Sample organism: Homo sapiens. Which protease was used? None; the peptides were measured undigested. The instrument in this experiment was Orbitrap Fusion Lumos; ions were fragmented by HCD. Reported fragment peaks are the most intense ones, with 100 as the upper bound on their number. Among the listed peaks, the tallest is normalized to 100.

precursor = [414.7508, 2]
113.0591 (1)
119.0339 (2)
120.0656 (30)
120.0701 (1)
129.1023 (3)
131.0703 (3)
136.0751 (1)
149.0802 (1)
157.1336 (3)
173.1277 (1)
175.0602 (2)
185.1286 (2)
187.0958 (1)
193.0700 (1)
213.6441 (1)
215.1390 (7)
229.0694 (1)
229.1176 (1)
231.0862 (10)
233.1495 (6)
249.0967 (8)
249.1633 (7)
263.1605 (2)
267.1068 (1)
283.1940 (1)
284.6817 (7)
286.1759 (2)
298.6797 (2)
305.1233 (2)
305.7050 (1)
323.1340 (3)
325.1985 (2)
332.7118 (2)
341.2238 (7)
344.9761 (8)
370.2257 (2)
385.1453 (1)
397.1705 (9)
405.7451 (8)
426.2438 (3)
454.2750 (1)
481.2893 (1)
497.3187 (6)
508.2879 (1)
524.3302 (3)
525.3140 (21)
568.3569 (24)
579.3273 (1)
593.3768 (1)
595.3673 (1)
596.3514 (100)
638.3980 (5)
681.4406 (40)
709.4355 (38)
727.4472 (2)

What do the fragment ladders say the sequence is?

Taking the precursor at m/z 414.7508 with its charge of 2+, we get a neutral mass of 827.487 Da.

Here is the b series, read from the N-terminus and starting from a proton (1.007):
b? 325.1985: +324.1912 = an unread stretch
b? 426.2438: +101.0453 = T
b? 525.3140: +99.0702 = V
b? 596.3514: +71.0374 = A
b? 709.4355: +113.0841 = L/I
Delta mass, final b ion to full peptide (MH+ minus water): 101.05 = T

Partial sequence: (324.1912 Da)TVALT. L = Leu or Ile.

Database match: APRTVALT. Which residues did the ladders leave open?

324.1912 Da is APR, whose residues add up to 324.191.
Total: 827.487 Da calculated, 827.487 Da from the precursor.

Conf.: 99%
Assigned peaks:
120.0656  y1+
233.1495  y2+
325.1985  b3+
426.2438  b4+
525.3140  b5+
263.1605  b5++
596.3514  b6+
298.6797  b6++
709.4355  b7+
215.1390  y2-H2O+
286.1759  y3-H2O+
370.2257  y7-H2O++
508.2879  b5-NH3+
579.3273  b6-NH3+
497.3187  a5+
568.3569  a6+
681.4406  a7+
405.7451  prec-H2O++
157.1336  int AL-CO
185.1286  int AL
454.2750  int PRTV
638.3980  int PRTVAL